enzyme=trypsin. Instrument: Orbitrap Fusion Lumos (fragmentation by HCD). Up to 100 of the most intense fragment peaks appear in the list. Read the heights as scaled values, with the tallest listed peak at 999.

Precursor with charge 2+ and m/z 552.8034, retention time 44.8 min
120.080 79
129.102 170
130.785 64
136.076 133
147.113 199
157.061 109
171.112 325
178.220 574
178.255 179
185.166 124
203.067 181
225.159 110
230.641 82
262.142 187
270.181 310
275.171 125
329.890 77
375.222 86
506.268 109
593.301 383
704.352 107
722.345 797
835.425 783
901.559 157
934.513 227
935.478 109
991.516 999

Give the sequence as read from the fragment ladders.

Since the precursor at m/z 552.8034 has charge 2+, its neutral mass is 1103.592 Da.

y series (read from the C-terminus; start 19.018, water plus a proton):
y1 147.113: +128.095 = K
y2 262.142: +115.029 = D
y3 375.222: +113.080 = L/I
y4 506.268: +131.046 = M
y5 593.301: +87.033 = S
y6 722.345: +129.044 = E
y7 835.425: +113.080 = L/I
y? 991.516: +156.091 = tentatively R, or G + V, order unknown
Last y -> MH+ (whole peptide): 113.08 = L/I

In the b series, reading runs from the N-terminus and begins at a proton (1.007):
b2 171.112: +170.105 = tentatively A + V, or G + L/I, order unknown
b3 270.181: +99.069 = V

Between the cleavages of b 171.112 and y 991.516, by the precursor mass: 57.02 = G

Spectrum assigned to IGVIESMLDK (calc. 1103.590 Da). Caveat: nothing in these steps tells L from I.

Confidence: high, 99%
Peak annotations:
- y9, 991.516
- y6, 722.345
- y7, 835.425
- y5, 593.301
- b2, 171.112
- b3, 270.181
- y1, 147.113
- y2, 262.142
- y1-H2O, 129.102
- y4, 506.268
- y3, 375.222